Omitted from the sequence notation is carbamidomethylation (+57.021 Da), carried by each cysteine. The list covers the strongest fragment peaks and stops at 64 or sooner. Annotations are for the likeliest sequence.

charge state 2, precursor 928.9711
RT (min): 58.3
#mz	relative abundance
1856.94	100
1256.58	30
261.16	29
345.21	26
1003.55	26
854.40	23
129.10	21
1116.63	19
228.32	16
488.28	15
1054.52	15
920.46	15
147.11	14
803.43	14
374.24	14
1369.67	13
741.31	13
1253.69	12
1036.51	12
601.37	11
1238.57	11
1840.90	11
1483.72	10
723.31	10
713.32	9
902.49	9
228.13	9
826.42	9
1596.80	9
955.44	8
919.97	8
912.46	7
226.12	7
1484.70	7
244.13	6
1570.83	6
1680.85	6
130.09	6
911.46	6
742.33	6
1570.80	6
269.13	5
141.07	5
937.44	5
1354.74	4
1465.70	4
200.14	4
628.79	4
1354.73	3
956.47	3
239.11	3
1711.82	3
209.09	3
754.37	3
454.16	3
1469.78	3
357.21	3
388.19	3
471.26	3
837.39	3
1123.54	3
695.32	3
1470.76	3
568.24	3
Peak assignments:
129.10	y1-H2O
130.09	y1-NH3
141.07	b2-H2O
147.11	y1
200.14	internal IN-CO
228.13	internal IN
239.11	internal TH
244.13	y2-NH3
261.16	y2
269.13	b3-H2O
357.21	y3-NH3
374.24	y3
388.19	b4
471.26	y4-NH3
488.28	y4
601.37	y5
628.79	b12^2
713.32	a7
723.31	b7-H2O
741.31	b7
803.43	y7
854.40	b8
902.49	y8
919.97	precursor-H2O^2
920.46	precursor-NH3^2
937.44	b9-H2O
955.44	b9
1003.55	y9
1036.51	b10-H2O
1054.52	b10
1116.63	y10
1123.54	b11-H2O
1238.57	b12-H2O
1253.69	y11
1256.58	b12
1354.74	y12
1369.67	b13
1465.70	b14-H2O
1469.78	y13
1483.72	b14
1570.80	y14
1596.80	b15
1680.85	y15-H2O
1856.94	precursor
Matches:
* GTQTDTHLTVSDINLNK (very strong)
Molecular formula: C77H129N23O30 | Bond coverage: 13 of 16 | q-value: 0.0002 | Protein: Lipoprotein GNA1870 C terminal like (NCTC10529_00687, A0AAX2J235) | Protein positions: 115-131 | Taxon: Kingella kingae | Neutral mass: 1855.928 Da

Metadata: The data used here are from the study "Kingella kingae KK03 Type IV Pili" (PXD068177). The sample was obtained from Kingella kingae PYKK081. The sample: strain: KK03; genotype: wild type; material: purified type IV pili; medium: chocolate agar. The protease here was trypsin. The measurements were made on Orbitrap Exploris 480.